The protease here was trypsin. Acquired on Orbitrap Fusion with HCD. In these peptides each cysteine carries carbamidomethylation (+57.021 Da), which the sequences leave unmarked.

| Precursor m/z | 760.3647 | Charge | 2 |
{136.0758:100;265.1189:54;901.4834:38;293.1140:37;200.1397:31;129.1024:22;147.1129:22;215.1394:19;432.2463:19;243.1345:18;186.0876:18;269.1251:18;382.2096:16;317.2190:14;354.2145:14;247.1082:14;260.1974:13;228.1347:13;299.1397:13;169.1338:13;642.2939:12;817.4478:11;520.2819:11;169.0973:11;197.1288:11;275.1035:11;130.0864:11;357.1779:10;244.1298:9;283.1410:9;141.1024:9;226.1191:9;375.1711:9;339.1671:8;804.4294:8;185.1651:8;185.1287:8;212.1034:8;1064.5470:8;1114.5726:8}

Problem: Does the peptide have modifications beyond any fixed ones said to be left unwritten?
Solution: No, none to report.

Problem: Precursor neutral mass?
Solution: 1518.715 Da, from (m/z − 1.00728) × 2.

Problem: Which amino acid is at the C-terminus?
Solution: That is lysine (K).

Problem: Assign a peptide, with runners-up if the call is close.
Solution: EYYYPGNIMELK, 99%

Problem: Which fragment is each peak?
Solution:
147.1129	y1
260.1974	y2
520.2819	y4
804.4294	y7
901.4834	y8
1064.5470	y9
293.1140	b2
129.1024	y1-H2O
130.0864	y1-NH3
275.1035	b2-H2O
265.1189	a2
200.1397	int(NI-CO)
215.1394	int(EL-CO)
228.1347	int(NI)
243.1345	int(EL)
269.1251	int(PGN)
382.2096	int(PGNI)
642.2939	int(PGNIME)
136.0758	Y immonium

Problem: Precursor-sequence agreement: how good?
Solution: The computed m/z is 760.3605; the error is therefore +5.5 ppm.